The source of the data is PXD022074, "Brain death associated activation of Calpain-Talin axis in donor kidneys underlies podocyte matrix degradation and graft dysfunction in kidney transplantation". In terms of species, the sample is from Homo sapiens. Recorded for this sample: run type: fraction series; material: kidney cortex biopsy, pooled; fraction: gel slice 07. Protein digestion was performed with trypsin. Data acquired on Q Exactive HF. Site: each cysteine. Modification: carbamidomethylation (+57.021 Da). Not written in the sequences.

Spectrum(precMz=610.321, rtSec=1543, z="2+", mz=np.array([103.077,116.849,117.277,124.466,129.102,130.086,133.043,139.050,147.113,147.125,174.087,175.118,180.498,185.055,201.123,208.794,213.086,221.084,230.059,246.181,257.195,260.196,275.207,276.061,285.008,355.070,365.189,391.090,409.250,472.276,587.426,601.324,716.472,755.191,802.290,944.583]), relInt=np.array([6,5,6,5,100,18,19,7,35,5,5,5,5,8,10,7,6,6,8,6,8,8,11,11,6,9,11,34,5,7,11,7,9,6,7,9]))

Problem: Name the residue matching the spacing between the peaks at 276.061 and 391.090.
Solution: Gap 115.029: aspartate (D), residue mass 115.027.

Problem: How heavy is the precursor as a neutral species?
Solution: 1218.627 Da, obtained as 2 × (m/z − 1.00728).

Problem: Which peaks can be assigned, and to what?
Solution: {"129.102": "y1-H2O", "130.086": "y1-NH3", "133.043": "a1", "147.113": "y1", "257.195": "y2-H2O", "275.207": "y2", "276.061": "b2", "391.090": "b3", "587.426": "y5", "601.324": "p-H2O++", "716.472": "y6", "944.583": "y8"}

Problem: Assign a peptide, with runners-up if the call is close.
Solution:
#1 CDDLEALKKK - confident

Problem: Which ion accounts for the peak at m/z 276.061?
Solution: m/z: 276.061 | Ion: b2 | Description: the first 2 residues (CD), charge 1+

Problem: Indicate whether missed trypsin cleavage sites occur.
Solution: 2: after K8 and K9.

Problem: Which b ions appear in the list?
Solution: b2 and b3.

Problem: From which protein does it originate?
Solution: Integrin beta-1 (ITGB1, P05556), residues 64 to 73.